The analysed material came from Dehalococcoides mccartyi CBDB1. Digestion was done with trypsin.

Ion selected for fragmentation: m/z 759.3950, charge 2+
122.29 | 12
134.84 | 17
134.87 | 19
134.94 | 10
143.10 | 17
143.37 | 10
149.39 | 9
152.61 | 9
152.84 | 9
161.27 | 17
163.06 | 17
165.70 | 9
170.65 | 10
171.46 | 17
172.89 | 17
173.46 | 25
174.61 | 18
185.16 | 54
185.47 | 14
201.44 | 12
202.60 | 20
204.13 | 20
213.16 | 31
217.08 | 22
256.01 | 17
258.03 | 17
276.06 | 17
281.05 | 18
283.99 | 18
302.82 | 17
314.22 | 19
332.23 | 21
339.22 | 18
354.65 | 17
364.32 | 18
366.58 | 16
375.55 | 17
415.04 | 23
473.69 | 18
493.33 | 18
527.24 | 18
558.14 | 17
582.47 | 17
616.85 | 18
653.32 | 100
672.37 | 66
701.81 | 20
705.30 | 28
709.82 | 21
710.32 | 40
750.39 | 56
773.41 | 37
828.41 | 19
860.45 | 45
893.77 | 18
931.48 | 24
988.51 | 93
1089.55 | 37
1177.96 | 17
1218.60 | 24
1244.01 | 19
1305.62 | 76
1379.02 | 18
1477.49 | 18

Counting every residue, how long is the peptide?
A total of 15 residues.

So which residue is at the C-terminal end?
K, lysine.

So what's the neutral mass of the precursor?
That works out to 1516.775 Da: (m/z − 1.00728) × 2.

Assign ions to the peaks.
204.13: y2, 332.23: y3, 672.37: y6, 773.41: y7, 860.45: y8, 931.48: y9, 988.51: y10, 1089.55: y11, 1218.60: y12, 1305.62: y13, 653.32: y13^2+, 213.16: b2, 314.22: y3-18, 828.41: b9-18, 185.16: a2, 750.39: parent-18^2+, 217.08: SE internal

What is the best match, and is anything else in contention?
VISETGASTPQDKGK (0.99)

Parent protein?
GatB domain containing protein (cbdbA292, A0A916KLU0), residues 107 to 121.